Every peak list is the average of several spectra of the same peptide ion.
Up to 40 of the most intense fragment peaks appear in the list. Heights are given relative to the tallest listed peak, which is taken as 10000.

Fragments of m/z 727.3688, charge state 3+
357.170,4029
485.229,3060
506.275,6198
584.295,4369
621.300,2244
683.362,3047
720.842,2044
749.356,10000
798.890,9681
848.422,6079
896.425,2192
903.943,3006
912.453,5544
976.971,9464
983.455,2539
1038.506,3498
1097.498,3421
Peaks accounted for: y4 = 506.275; y5 +D = 621.300; y6 +Q = 749.356; y7 +F = 896.425; y8 +S = 983.455; y9 +N = 1097.498; y12(2+) +MVL = 720.842; y14(2+) +VG = 798.890; y15(2+) +V = 848.422; y16(2+) +Q = 912.453; y17(2+) +E = 976.971; b3 +NLE = 357.170; b4 +Q = 485.229; b5 +V = 584.295; b6 +V = 683.362; y16-NH3(2+) = 903.943
Candidates, best first: {"NLEQVVGMVLNSFQDPHPR": "99%"}
PTMs: none | Share of listed intensity explained: 96% | Order not fixed by the main ion series: N1-L2, M8-L10, P16-R19

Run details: The sample comes from Zea mays. Fragmentation mode: CID.